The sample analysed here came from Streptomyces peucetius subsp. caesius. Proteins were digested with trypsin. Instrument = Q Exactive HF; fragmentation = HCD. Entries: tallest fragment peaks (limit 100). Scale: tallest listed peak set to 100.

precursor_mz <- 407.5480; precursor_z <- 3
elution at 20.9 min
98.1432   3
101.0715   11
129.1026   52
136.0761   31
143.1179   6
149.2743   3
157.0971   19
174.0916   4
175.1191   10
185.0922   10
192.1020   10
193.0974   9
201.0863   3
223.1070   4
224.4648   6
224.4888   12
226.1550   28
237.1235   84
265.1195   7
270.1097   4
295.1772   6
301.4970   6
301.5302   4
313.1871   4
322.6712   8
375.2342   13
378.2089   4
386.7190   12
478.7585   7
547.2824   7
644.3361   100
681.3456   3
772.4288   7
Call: TYSPKPGDVTR
Est. probability: 99%
Could also be: none in contention
Modified residues: none
Molecular formula: C53H85N15O18
Precursor mass error: +2.0 ppm
Matched intensity: 73%
Bond coverage: 6 of 10
Measured neutral mass: 1219.622 Da
Ions assigned: 175.1191 y1, 375.2342 y3, 547.2824 y5, 644.3361 y6, 322.6712 y6^2+, 772.4288 y7, 386.7190 y7^2+, 478.7585 y9^2+, 265.1195 b2, 378.2089 y7-17^2+, 237.1235 a2, 157.0971 internal-SP-28, 185.0922 internal-SP, 226.1550 internal-PK, 270.1097 internal-PGD, 295.1772 internal-SPK-18, 313.1871 internal-SPK, 136.0761 Y immonium